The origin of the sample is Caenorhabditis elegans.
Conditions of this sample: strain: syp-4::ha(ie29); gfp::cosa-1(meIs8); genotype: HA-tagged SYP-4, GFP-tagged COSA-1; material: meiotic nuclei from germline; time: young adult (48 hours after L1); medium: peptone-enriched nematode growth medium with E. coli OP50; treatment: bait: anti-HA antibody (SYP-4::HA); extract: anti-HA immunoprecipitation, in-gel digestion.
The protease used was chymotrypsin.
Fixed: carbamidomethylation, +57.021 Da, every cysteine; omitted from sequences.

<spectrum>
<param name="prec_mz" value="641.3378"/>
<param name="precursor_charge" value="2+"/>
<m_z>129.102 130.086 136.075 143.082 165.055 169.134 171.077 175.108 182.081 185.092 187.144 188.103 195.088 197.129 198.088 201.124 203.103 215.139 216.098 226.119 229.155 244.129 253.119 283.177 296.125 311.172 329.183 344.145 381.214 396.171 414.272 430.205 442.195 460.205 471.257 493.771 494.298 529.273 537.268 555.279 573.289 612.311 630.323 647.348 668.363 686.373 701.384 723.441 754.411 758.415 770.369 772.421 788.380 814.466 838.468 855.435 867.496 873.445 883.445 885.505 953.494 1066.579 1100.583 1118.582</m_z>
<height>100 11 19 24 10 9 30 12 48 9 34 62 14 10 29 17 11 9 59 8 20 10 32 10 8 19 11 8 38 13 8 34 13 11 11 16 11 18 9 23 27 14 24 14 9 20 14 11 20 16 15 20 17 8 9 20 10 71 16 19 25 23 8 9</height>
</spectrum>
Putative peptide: NTLDDKTIKAY
Posterior probability: 99%
Other contenders: none
Modified residues: none
Formula: C56H92N14O20
Share of listed intensity explained: 37%
Backbone bonds with an ion: 8 of 10
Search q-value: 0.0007
Source protein: Guanine nucleotide-binding protein-like 3 homolog (nst-1, Q21086)
Protein's organism: Caenorhabditis elegans
Order not shown by the fragments: N1-T2, K6-T7
Peak assignments: 182.081 = y1 +Y, 253.119 = y2 +A, 381.214 = y3 +K, 494.298 = y4 +I, 723.441 = y6 +KT, 838.468 = y7 +D, 953.494 = y8 +D, 1066.579 = y9 +L, 216.098 = b2 +NT, 329.183 = b3 +L, 788.380 = b7, 198.088 = b2-18, 311.172 = b3-18, 770.369 = b7-18, 883.445 = b8-18, 188.103 = a2, 344.145 = int(LDD), 414.272 = int(TIKA), 460.205 = int(DDKT), 136.075 = immonium Y